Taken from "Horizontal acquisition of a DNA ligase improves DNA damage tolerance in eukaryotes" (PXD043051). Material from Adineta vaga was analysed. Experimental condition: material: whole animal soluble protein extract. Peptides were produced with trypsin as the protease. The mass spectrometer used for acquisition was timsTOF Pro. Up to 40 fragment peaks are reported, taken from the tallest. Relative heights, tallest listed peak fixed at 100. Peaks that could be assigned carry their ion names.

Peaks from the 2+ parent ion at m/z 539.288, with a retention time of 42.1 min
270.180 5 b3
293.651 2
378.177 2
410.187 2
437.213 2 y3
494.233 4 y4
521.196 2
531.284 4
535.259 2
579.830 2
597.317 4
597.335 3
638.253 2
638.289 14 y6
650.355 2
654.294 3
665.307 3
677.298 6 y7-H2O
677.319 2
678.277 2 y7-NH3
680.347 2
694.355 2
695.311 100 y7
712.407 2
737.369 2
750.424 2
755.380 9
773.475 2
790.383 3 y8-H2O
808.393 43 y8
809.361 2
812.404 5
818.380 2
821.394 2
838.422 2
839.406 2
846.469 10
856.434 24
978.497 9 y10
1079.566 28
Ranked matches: {"VGIIGGSGFDR": "confident, 99%"}
Modifications: none
Chemical formula: C47H76N14O15
Calculated mass: 1076.5615 Da
Intensity explained: 59%
Cleavages seen: 6 of 10
Neutral mass: 1076.561 Da
Order not fixed by the main ion series: G2-I3, G6-S7, F9-R11